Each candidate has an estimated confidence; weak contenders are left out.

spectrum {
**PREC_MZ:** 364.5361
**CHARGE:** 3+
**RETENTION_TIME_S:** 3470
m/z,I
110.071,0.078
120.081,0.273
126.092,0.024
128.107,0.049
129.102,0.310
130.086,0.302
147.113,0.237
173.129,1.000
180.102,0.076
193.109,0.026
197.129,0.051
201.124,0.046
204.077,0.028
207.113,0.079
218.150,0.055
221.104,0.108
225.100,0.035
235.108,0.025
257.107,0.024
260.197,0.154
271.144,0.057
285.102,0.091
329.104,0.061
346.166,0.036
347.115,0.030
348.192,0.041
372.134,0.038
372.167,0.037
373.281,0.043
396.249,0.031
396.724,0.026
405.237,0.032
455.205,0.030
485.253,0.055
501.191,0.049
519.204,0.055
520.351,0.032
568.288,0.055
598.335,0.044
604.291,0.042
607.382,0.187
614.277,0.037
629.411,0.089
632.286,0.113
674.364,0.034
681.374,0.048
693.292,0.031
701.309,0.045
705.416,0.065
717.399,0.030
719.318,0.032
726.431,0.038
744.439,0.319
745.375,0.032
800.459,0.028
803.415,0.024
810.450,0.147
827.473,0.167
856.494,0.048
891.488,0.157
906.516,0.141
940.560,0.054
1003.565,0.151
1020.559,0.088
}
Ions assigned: y1 147.113; y2 260.197; y3 373.281; y4 520.351; y5 607.382; y6 744.439; b2 201.124; b6 719.318; y1-H2O 129.102; y1-NH3 130.086; y6-H2O 726.431; y7-CH4SO 827.473; y8-CH4SO 940.560; b6-H2O 701.309; a2 173.129; internal-SF-CO 207.113; internal-HS 225.100; internal-SF 235.108; internal-M(ox)H-CO 257.107; internal-M(ox)H 285.102; internal-SFI 348.192; internal-M(ox)HS 372.134; internal-HSF 372.167; internal-HSFI 485.253; internal-M(ox)HSF 519.204; imm(H) 110.071; imm(F) 120.081
Putative peptide: SLM(ox)HSFILK
Assignment confidence: almost certain, 99%
Molecular formula: C50H82N12O13S | Precursor error: +1.8 ppm | Explained intensity: 64% | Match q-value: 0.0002 | Source protein: Dynein light chain roadblock-type 1 (DYNLRB1, Q9NP97) | Precursor neutral mass: 1090.586 Da

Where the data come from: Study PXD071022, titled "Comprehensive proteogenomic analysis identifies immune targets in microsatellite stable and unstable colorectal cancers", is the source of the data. The sample was sourced from Homo sapiens. Sample details: material: primary tumor tissue (colon); clinical group: colorectal adenocarcinoma; extract: HLA class I peptides (W6/32 immunoprecipitation). Sample preparation did not include digestion with a protease. Analysis was carried out on Orbitrap Ascend.